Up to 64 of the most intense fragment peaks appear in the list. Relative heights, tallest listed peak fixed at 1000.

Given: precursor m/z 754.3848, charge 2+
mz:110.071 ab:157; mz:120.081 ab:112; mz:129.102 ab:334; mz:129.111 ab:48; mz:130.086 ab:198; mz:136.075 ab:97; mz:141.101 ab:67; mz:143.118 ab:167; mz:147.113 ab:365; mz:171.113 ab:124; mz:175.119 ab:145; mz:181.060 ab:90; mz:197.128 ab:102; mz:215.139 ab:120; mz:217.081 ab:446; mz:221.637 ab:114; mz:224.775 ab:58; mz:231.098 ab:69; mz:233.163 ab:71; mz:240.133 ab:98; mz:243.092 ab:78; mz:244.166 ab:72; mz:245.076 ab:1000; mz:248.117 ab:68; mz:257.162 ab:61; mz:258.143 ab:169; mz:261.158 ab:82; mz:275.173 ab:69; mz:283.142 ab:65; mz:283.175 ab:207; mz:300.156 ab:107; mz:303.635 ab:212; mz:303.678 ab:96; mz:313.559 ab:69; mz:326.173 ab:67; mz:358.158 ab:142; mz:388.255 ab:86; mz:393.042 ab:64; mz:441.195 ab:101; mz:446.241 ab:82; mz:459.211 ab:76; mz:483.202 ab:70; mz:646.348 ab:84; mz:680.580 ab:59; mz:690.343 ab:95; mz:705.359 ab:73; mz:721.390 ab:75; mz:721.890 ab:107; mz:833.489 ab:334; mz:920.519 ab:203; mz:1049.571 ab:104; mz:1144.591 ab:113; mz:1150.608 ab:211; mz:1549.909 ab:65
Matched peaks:
129.102,y1-18
130.086,y1-17
136.075,Y immonium
147.113,y1
197.128,internal LT-18
215.139,internal LT
217.081,a2
231.098,internal TE
245.076,b2
257.162,y2-18
258.143,y2-17
275.173,y2
283.175,internal PK(cam)
358.158,b3
388.255,y3
441.195,b4-18
446.241,internal PK(cam)Y
459.211,b4
833.489,y6
920.519,y7
1049.571,y8
1150.608,y9
Candidate sequences:
  DELTESPK(cam)YIQK 0.70
  none of these 0.30
Neutral mass: 1506.755 Da

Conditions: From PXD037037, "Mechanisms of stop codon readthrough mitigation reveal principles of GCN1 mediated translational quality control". Species in the dataset: Caenorhabditis elegans and Homo sapiens. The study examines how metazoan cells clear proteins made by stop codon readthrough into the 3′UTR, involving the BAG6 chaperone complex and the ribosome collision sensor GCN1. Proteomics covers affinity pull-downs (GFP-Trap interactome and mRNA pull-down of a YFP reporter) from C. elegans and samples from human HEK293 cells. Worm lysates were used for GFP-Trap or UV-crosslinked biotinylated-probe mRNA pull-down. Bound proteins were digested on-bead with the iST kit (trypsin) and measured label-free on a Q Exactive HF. The protease here was trypsin. Tandem mass spectra were obtained on Q Exactive HF by means of HCD fragmentation.